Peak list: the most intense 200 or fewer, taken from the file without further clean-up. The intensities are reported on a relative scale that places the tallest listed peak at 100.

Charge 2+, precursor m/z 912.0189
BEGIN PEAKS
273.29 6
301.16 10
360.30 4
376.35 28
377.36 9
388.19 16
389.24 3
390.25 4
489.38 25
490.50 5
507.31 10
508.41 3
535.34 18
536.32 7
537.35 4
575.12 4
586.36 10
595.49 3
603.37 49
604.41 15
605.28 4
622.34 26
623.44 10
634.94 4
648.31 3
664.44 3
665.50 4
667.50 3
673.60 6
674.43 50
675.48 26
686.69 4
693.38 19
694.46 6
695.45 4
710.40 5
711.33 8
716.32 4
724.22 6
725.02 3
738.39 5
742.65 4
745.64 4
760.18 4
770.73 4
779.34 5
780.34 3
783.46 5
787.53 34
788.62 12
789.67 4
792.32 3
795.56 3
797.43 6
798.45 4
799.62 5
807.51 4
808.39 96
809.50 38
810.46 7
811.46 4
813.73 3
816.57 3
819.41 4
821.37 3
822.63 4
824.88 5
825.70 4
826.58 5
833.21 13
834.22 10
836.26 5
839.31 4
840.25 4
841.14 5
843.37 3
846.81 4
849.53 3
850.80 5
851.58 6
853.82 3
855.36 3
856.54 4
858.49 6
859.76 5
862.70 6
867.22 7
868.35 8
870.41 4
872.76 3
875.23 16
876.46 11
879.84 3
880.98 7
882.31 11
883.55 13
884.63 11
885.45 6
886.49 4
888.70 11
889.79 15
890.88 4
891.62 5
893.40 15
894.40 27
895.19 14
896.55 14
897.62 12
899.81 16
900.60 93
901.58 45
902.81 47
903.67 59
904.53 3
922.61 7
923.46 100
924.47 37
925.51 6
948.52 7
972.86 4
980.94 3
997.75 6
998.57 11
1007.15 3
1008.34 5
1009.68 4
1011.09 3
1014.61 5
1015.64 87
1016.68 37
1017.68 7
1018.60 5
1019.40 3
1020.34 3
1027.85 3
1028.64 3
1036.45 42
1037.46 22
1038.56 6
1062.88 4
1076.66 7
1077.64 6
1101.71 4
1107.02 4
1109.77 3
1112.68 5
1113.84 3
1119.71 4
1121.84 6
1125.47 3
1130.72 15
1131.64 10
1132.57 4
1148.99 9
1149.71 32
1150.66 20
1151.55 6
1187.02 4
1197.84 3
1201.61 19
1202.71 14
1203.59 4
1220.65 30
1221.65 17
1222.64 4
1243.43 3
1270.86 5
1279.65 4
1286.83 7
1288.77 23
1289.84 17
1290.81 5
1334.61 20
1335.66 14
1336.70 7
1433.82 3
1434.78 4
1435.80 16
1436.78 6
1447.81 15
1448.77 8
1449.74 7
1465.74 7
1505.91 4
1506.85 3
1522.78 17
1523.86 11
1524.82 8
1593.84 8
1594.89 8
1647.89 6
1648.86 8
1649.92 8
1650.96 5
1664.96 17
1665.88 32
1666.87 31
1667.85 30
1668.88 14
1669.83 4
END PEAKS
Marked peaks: 376.35 -> y1, 489.38 -> y2, 603.37 -> y3, 674.43 -> y4, 787.53 -> y5, 900.60 -> y6, 1015.64 -> y7, 1130.72 -> y8, 1201.61 -> y9, 1288.77 -> y10, 1435.80 -> y11, 1522.78 -> y12, 301.16 -> b1, 388.19 -> b2, 535.34 -> b3, 622.34 -> b4, 693.38 -> b5, 808.39 -> b6, 923.46 -> b7, 1036.45 -> b8, 1149.71 -> b9, 1220.65 -> b10, 1334.61 -> b11, 1447.81 -> b12, 586.36 -> y3-NH3, 883.55 -> y6-NH3, 998.57 -> y7-NH3, 1112.68 -> y8-H2O, 273.29 -> a1, 360.30 -> a2, 507.31 -> a3, 902.81 -> prec-H2O^2+, 377.36 -> y1 M+1, 389.24 -> b2 M+1, 490.50 -> y2 M+1, 536.32 -> b3 M+1, 623.44 -> b4 M+1, 675.48 -> y4 M+1, 694.46 -> b5 M+1, 788.62 -> y5 M+1, 809.50 -> b6 M+1, 901.58 -> y6 M+1, 924.47 -> b7 M+1, 1016.68 -> y7 M+1, 1037.46 -> b8 M+1, 1113.84 -> y8-H2O M+1, 1150.66 -> b9 M+1, 1202.71 -> y9 M+1, 1221.65 -> b10 M+1, 1289.84 -> y10 M+1, 1335.66 -> b11 M+1, 1436.78 -> y11 M+1, 1448.77 -> b12 M+1, 1523.86 -> y12 M+1
Candidates: {"(+229.16)-ASFSADDLLANLK(+229.16)": "99%"}
Mods: a TMT 6/10/11-plex tag on the N-terminus and a TMT 6/10/11-plex tag on K13; Calculated mass: 1822.0242 Da; Mass error: -0.5 ppm; Matched intensity: 58%; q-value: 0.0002; Measured neutral mass: 1822.023 Da

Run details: Species sampled: Synechococcus elongatus PCC 7942 = FACHB-805. Sample details: strain: PCC 7942; time: dawn; extract: soluble supernatant fraction. Proteolysis was carried out with trypsin. Measured on Orbitrap Fusion Lumos (CID). Fragment m/z values are accurate only to about 0.5.